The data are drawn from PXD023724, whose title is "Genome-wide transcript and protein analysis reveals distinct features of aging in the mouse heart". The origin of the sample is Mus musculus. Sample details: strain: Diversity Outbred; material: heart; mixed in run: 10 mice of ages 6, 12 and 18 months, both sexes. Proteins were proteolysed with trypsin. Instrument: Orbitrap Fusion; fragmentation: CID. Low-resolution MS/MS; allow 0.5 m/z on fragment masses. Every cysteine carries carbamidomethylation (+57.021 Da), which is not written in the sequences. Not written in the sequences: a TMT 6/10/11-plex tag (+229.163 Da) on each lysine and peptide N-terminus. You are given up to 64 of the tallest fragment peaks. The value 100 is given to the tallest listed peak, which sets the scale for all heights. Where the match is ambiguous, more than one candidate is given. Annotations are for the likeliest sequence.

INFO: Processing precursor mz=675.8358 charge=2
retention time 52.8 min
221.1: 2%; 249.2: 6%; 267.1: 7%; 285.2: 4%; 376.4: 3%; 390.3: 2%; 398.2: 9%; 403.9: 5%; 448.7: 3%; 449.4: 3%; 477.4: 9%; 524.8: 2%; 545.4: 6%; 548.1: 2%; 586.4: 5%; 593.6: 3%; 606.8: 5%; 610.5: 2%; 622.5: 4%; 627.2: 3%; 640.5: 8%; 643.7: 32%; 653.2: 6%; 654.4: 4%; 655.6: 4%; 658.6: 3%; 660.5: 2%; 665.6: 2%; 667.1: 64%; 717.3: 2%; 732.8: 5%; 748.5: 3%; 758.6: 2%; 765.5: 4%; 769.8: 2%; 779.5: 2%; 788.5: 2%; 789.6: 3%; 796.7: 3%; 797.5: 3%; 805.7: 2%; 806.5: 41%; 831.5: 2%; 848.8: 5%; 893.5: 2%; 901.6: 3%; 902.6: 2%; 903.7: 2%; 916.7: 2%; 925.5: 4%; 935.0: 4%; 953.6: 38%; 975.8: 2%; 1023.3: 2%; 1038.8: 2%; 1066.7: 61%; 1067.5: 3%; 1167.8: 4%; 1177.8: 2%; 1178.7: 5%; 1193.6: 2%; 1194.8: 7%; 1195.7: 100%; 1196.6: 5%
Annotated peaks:
  285.2 y2
  398.2 y3
  545.4 y4
  765.5 y6
  893.5 y8
  586.4 b4
  806.5 b6
  953.6 b7
  477.4 b7^2
  1066.7 b8
  1195.7 b9
  267.1 y2-18
  788.5 b6-18
  1178.7 b9-17
  667.1 p-18^2
  1067.5 b8 M+1
  1196.6 b9 M+1
Top hit: NNGAGYFLEH
Assignment confidence: 99%
Theoretical neutral mass: 1349.6567 Da | Error: +0.3 ppm | Intensity explained: 68% | Backbone bonds with an ion: 6 of 9 | Neutral mass: 1349.657 Da | Cleavage: one end was not made by the enzyme | Stretches of unproven order: N1-N2, G3-A4, G5-Y6